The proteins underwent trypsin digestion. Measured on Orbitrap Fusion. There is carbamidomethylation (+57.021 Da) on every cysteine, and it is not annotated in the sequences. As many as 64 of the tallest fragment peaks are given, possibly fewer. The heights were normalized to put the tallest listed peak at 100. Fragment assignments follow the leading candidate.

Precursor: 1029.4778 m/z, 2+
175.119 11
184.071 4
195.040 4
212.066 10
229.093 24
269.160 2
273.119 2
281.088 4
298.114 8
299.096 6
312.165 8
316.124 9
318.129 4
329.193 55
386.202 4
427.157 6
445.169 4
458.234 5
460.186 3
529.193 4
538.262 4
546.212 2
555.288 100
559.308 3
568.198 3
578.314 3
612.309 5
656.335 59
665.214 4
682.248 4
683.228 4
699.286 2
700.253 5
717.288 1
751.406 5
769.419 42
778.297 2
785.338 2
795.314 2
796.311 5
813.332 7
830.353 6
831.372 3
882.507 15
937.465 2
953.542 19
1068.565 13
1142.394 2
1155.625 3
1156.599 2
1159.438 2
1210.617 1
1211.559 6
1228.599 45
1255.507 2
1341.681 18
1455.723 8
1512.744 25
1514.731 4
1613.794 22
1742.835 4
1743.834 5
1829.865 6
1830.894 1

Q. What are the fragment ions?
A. 175.119 (y1), 212.066 (b2-NH3), 229.093 (b2), 273.119 (TGN internal), 298.114 (b3-H2O), 299.096 (b3-NH3), 312.165 (y3-NH3), 316.124 (b3), 318.129 (SET internal), 329.193 (y3), 386.202 (TGNI internal), 427.157 (b4-H2O), 445.169 (b4), 458.234 (y4), 460.186 (ICDA internal), 529.193 (b5-NH3), 538.262 (y5-NH3), 546.212 (b5), 555.288 (y5), 656.335 (y6), 700.253 (b7-NH3), 751.406 (y7-H2O), 769.419 (y7), 813.332 (b8-NH3), 882.507 (y8), 953.542 (y9), 1068.565 (y10), 1159.438 (b11-NH3), 1228.599 (y11), 1341.681 (y12), 1455.723 (y13), 1512.744 (y14), 1613.794 (y15), 1742.835 (y16), 1743.834 (y16 iso1), 1829.865 (y17)

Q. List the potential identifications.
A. NNSETGNICDAILTPEPGR - almost certain

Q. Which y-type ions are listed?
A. y1, y3, y4, y5, y6, y7, y8, y9, y10, y11, y12, y13, y14, y15, y16 and y17.

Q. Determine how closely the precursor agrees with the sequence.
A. We calculate m/z 1029.4815, so the error is -3.6 ppm.

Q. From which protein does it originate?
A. Pyridoxal-phosphate dependent enzyme (SPOA0435, Q5LKE6, Ruegeria pomeroyi), residues 225 to 243.

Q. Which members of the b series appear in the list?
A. b2, b3, b4 and b5.